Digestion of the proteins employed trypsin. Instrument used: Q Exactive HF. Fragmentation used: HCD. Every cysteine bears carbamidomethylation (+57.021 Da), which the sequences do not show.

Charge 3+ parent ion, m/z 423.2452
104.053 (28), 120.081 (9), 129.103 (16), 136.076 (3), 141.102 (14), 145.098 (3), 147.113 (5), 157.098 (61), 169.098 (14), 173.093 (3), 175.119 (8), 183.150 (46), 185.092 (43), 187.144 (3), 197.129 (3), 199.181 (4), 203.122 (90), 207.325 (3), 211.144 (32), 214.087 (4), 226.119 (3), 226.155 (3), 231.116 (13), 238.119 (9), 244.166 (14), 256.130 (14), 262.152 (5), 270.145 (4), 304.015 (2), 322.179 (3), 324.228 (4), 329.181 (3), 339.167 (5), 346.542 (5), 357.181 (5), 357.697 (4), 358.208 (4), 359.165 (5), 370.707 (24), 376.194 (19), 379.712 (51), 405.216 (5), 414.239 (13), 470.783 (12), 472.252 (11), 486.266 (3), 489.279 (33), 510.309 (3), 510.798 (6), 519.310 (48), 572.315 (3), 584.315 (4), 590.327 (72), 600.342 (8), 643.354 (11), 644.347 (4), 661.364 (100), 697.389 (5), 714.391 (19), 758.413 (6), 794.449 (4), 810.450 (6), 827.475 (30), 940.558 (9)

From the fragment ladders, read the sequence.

The precursor sits at m/z 423.2452 with charge 3+, so the neutral mass is 1266.714 Da.

y series, C-terminal residue first, counted from water plus a proton (19.018):
y1 147.113: +128.095 = K
y2 244.166: +97.053 = P
y3 358.208: +114.042 = N
y4 472.252: +114.044 = N
y5 600.342: +128.090 = K
y6 714.391: +114.049 = N
y7 827.475: +113.084 = L/I
y8 940.558: +113.083 = L/I
From the end of the y ladder to the whole peptide (MH+): 327.16 = a gap that this step does not resolve

These singly charged ions give only part of the sequence: [gap 327.16]LLNKNNPK. Leu and Ile weigh the same, so both are written L.

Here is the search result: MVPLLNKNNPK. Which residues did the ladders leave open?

MVP accounts for the 327.16 gap (calc. 327.162).
The whole peptide comes to 1266.712 Da, against 1266.714 measured.

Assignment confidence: 99%
Marked peaks:
203.122,a2
519.310,y9 2+
827.475,y7
104.053,imm(M)
714.391,y6
129.103,y1-H2O
244.166,y2
414.239,y7 2+
231.116,b2
470.783,y8 2+
472.252,y4
940.558,y8
600.342,y5
510.798,y9-NH3 2+
810.450,y7-NH3
147.113,y1
346.542,y9 3+
357.697,y6 2+
358.208,y3
324.228,int PLL
226.155,y2-H2O